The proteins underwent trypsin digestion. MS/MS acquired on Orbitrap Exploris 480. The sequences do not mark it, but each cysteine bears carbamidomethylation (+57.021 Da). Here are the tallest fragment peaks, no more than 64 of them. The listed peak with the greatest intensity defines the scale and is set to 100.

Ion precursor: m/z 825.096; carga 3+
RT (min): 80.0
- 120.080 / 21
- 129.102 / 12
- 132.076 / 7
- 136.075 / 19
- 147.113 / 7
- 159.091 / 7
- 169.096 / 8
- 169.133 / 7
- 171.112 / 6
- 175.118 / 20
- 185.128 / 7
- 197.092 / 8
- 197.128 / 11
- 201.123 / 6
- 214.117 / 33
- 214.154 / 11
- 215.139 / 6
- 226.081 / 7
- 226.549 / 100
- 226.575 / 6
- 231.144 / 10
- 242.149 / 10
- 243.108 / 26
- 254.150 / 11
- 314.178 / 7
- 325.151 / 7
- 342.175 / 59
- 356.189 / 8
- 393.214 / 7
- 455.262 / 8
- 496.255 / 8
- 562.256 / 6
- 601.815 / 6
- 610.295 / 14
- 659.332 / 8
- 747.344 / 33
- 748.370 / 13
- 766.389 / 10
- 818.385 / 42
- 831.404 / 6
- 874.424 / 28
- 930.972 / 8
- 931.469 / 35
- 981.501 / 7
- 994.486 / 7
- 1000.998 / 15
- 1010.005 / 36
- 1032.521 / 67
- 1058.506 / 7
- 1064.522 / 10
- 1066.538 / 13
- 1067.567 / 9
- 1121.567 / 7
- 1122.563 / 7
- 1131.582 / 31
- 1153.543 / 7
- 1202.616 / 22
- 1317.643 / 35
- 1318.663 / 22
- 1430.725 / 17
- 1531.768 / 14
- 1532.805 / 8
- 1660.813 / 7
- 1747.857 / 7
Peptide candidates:
- VNQIGTLTETLDAVSLAHNSGYR[Methyl] (35%)
Fragment ions: 342.175 [b3], 818.385 [y7], 1010.005 [y19(2+)], 931.469 [y8], 214.117 [b2], 747.344 [y6], 874.424 [y16(2+)], 136.075 [imm(Y)], 1000.998 [y19-H2O(2+)], 610.295 [y5], 1066.538 [y20(2+)], 197.092 [b2-NH3], 930.972 [y17(2+)], 496.255 [y4], 455.262 [b4], 356.189 [int(NQI)], 325.151 [b3-NH3], 1747.857 [y16], 981.501 [y18(2+)], 314.178 [a3], 1121.567 [y21-H2O(2+)]